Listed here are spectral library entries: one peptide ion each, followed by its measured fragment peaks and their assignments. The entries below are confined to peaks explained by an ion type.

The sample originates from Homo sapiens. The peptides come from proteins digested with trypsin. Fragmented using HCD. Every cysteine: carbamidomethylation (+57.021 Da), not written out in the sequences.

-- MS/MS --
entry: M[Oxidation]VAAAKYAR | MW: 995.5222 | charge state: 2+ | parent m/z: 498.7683
Ion m/z;Abundance;annotation
175.119;19.4;y1
219.116;77.9;a2
247.110;22.5;b2
254.150;13.1;b3-64
318.148;19.3;b3
375.716;21.0;y7^2
409.220;19.2;y3
466.767;18.9;p-64^2
537.313;18.8;y4
608.350;29.0;y5
679.389;50.9;y6
750.424;100.0;y7
Est. probability: 99%

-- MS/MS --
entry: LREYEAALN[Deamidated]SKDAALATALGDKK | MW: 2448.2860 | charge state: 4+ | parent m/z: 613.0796
Ion m/z;Abundance;annotation
102.055;10.9;imm E
129.102;100.0;y1-18
130.086;15.1;y1-17
136.076;21.2;imm Y
145.097;15.5;int(AT-28)
147.113;25.0;y1
173.092;14.3;int(AT)
244.129;13.0;int(KD)
275.208;47.4;y2
447.256;40.6;y4
560.340;43.4;y5
631.379;32.4;y6
691.334;27.5;b5
696.344;18.7;b12^2
732.418;27.1;y7
762.377;33.5;b6
767.378;19.0;b14^2
767.881;19.7;b14^2 13C
805.419;10.9;a7
823.926;11.2;b15^2
833.415;50.9;b7
946.505;31.8;b8
1061.526;37.3;b9
1148.561;14.1;b10
Est. probability: 99%